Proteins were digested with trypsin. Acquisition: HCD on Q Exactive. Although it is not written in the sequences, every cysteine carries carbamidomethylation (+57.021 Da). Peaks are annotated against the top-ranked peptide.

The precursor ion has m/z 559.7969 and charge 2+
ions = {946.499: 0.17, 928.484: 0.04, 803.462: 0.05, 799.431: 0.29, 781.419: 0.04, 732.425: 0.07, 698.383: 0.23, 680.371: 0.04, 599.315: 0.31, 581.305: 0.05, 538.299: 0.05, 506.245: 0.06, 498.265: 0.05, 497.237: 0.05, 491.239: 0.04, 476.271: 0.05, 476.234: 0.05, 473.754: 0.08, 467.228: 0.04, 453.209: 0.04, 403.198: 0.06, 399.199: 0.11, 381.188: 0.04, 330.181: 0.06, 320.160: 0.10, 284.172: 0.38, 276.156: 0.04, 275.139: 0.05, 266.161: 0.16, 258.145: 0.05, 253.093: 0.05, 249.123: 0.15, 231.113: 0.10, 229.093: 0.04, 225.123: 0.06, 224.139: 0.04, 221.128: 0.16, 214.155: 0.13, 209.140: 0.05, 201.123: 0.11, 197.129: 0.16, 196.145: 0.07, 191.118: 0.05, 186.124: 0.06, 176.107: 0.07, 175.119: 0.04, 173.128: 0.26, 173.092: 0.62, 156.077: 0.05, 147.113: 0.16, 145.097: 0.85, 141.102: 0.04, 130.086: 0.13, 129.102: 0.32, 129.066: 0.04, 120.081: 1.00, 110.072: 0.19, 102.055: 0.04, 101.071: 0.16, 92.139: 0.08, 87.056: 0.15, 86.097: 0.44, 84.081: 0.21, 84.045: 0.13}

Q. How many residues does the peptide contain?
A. 10 residues.

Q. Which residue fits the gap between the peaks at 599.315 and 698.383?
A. A residue mass of 99.068, that of valine (V), matches the observed gap of 99.068.

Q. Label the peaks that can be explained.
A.
y(1) +K: 147.11
y(2) +H: 284.17
y(3) +D: 399.20
y(4) +V: 498.27
y(5) +T: 599.32
y(6) +V: 698.38
y(7) +T: 799.43
y(8) +F: 946.50
y(8)^2: 473.75
b(2) +TA: 173.09
b(3) +F: 320.16
y(1)-18: 129.10
y(1)-17: 130.09
y(2)-18: 266.16
y(3)-18: 381.19
y(5)-18: 581.31
y(6)-18: 680.37
y(7)-18: 781.42
y(8)-18: 928.48
b(4)-18: 403.20
a(2): 145.10
int. TV-28: 173.13
int. TV: 201.12
int. FT-28: 221.13
int. FT-18: 231.11
int. FT: 249.12
int. DH: 253.09
int. TVDH: 453.21
imm. K-17: 84.08
imm. H: 110.07
imm. F: 120.08

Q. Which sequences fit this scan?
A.
#1 TAFTVTVDHK | 0.99

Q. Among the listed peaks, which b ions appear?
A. b2 and b3.

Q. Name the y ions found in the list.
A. y1, y2, y3, y4, y5, y6, y7 and y8.

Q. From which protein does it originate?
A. Riboflavin biosynthesis protein RibBA (ribBA, A3DBL8, Acetivibrio thermocellus), residues 83 to 92.

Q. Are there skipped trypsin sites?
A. No, none.